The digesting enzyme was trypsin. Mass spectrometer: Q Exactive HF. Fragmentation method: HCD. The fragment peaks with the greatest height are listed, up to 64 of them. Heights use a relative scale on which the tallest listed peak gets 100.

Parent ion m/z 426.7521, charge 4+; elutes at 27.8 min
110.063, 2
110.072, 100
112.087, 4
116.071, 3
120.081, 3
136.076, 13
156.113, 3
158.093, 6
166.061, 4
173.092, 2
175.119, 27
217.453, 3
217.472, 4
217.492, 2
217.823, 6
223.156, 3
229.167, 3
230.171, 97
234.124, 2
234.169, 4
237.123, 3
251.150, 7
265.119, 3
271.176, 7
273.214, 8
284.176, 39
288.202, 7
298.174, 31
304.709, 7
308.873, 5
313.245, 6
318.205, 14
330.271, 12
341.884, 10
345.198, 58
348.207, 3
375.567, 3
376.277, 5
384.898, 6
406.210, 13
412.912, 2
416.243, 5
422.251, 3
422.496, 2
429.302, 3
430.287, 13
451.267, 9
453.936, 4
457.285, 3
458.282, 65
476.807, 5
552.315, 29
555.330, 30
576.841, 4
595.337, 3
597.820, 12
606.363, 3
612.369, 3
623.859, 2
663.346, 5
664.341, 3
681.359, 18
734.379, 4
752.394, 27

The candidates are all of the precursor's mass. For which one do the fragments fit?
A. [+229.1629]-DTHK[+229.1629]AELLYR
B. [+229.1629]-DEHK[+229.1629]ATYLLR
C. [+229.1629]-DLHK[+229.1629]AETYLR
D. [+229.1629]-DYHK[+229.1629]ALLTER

C - [+229.1629]-DLHK[+229.1629]AETYLR. Count of matched b and y ions: 4 for A, 4 for B, 19 for C and 3 for D.

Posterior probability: 0.99
Peak assignments: 110.072 (imm H); 112.087 (imm R-NH3); 136.076 (imm Y); 158.093 (y1-NH3); 175.119 (y1); 223.156 (int. LH-CO); 230.171 (tag ion); 237.123 (int. TY-CO); 251.150 (int. LH); 265.119 (int. TY); 271.176 (y2-NH3); 288.202 (y2); 298.174 (b3^2); 318.205 (b4^3); 341.884 (b5^3); 345.198 (b1); 384.898 (b6^3); 416.243 (y8^3); 422.251 (precursor-H2O^4); 422.496 (precursor-NH3^4); 429.302 (int. K[+229.1629]A); 430.287 (a2); 451.267 (y3); 453.936 (y9^3); 458.282 (b2); 476.807 (b4^2); 552.315 (y4); 555.330 (y7^2); 576.841 (b6^2); 595.337 (b3); 623.859 (y8^2); 663.346 (y5-H2O); 681.359 (y5); 734.379 (y6-H2O); 752.394 (y6)